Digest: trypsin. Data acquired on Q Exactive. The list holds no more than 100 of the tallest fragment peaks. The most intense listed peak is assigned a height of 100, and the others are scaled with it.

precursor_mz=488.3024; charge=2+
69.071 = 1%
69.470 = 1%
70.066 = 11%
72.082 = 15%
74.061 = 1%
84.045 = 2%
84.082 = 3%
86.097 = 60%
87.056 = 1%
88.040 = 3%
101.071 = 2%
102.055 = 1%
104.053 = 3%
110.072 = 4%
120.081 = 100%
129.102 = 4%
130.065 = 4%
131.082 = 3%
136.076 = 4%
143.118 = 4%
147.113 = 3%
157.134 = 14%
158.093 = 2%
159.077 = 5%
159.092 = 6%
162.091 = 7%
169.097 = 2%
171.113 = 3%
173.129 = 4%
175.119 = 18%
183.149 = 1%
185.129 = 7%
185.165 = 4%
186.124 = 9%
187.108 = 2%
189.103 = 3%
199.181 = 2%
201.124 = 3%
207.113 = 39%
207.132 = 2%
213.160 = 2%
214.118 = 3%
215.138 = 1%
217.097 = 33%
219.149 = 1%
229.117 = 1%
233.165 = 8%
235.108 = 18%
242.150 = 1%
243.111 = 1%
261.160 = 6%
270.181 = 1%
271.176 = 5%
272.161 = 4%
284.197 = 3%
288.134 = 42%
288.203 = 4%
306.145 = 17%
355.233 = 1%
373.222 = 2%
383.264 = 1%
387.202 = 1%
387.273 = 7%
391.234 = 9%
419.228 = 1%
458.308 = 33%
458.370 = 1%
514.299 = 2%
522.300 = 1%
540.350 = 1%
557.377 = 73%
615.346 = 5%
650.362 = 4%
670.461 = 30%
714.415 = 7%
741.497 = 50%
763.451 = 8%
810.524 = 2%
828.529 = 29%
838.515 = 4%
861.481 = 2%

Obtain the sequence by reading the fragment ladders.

The precursor at m/z 488.3024 with charge 2+ has a neutral mass of 974.590 Da.

y fragments, read from the C-terminus, starting with one water and one proton (19.018):
y1 175.119: +156.101 = R
y2 288.203: +113.084 = L/I
y3 387.273: +99.070 = V
y4 458.308: +71.035 = A
y5 557.377: +99.069 = V
y6 670.461: +113.084 = L/I
y7 741.497: +71.036 = A
y8 828.529: +87.032 = S
Spacing between the final y ion and MH+: 147.07 = F

Reading from the N-terminal end, the b series starts at a proton (1.007):
b2 235.108: +234.101 = a mass that would fit A + Y, or F + S, or H + P
b3 306.145: +71.037 = A
b4 419.228: +113.083 = L/I

The matching peptide is FSAIVAVLR; 974.591 Da is its calculated mass. Caveat: nothing in these steps tells L from I.

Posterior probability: 99%
What each peak is: 72.082 imm V; 86.097 imm L/I; 120.081 imm F; 131.082 int SA-CO; 143.118 int VA-CO; 157.134 int AI-CO; 158.093 y1-NH3; 159.077 int SA; 171.113 int VA; 175.119 y1; 185.129 int AI; 185.165 int IV-CO; 207.113 a2; 213.160 int IV; 217.097 b2-H2O; 235.108 b2; 270.181 int VAV; 271.176 y2-NH3; 272.161 int SAI; 284.197 int AIV; 288.134 b3-H2O; 288.203 y2; 306.145 b3; 355.233 int AIVA; 383.264 int IVAV; 387.273 y3; 391.234 a4; 419.228 b4; 458.308 y4; 540.350 y5-NH3; 557.377 y5; 670.461 y6; 741.497 y7; 810.524 y8-H2O; 828.529 y8